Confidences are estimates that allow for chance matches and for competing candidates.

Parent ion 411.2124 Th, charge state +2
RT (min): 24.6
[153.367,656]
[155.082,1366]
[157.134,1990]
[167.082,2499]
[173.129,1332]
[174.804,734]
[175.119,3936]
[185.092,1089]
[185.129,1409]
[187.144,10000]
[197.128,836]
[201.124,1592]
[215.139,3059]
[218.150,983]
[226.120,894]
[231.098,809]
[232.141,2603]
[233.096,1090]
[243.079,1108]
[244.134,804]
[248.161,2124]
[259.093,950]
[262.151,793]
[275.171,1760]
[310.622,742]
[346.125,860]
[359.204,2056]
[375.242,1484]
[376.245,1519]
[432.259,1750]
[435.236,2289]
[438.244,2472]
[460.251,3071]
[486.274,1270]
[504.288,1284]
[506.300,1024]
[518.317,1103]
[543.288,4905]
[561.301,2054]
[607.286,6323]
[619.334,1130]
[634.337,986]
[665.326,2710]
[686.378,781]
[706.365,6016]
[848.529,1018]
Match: TLM[+15.9949]TPSR
Assignment confidence: very strong, 99%
Other possibilities: none in contention
PTMs: oxidation on M3 | Formula: C33H60N10O12S | Calculated mass: 820.4113 Da | Share of listed intensity explained: 38% | Protein's organism: Aquifex aeolicus | Precursor neutral mass: 820.410 Da | Order not shown by the fragments: T1-L2
Peak annotations:
175.119,y1
262.151,y2
359.204,y3
460.251,y4
607.286,y5
215.139,b2
543.288,y5-CH4SO
197.128,b2-H2O
187.144,a2

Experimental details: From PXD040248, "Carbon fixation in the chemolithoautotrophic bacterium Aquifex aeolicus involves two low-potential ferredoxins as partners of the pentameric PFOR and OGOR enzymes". The sample was prepared from Aquifex aeolicus. Shotgun proteomic profiling of the chemolithoautotrophic hyperthermophile Aquifex aeolicus grown on hydrogen, thiosulfate and CO2, to check which carbon fixation enzymes (reverse TCA cycle, putative Wood-Ljungdahl-like pathway) are produced. These two runs are duplicate total-protein extracts prepared with the S-Trap method; there is no experimental contrast. Experimental condition: strain: VF5; material: cells; medium: SME mineral medium with thiosulfate under H2/CO2; time: late exponential phase; extract: total protein extract (5% SDS), S-Trap digestion. The proteins had been digested by trypsin. The fragmentation method was HCD, and the measurements were made on Q Exactive.